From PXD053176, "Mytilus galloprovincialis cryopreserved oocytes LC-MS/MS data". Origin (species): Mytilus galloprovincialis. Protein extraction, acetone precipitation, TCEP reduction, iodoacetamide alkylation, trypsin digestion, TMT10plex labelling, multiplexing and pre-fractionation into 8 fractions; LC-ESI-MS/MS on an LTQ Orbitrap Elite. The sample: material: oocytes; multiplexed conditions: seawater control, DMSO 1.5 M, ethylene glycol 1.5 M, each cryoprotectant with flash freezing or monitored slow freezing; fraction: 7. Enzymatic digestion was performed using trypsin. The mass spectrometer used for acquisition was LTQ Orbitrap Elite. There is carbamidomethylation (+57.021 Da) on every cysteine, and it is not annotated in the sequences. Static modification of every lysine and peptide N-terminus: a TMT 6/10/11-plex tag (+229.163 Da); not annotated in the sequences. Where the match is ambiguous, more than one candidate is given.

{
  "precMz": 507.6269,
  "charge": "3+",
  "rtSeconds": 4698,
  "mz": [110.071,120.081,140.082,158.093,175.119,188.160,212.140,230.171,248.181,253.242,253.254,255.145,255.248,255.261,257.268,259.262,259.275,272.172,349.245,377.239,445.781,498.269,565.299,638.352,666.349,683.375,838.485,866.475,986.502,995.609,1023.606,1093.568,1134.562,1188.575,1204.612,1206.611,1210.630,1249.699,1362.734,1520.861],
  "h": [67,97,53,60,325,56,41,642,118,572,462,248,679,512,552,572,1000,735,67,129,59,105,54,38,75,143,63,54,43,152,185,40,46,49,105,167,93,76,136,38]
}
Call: FMGTKPEPR
Probability correct: 99%
Calculated mass: 1519.8587 Da; From protein: Sulfurtransferase (MGAL_10B073610, A0A8B6CUX0); Residues: 187-195; Organism: Mytilus galloprovincialis; Order taken from the database: M2-G3, P6-E7
Identified fragments: F immonium (120.081) | y1-NH3 (158.093) | y1 (175.119) | tag ion (230.171) | y2-NH3 (255.145) | y2 (272.172) | a1 (349.245) | b1 (377.239) | y4 (498.269) | b3 (565.299) | a4 (638.352) | b4 (666.349) | a5 (995.609) | b5 (1023.606) | b7 (1249.699) | parent (1520.861)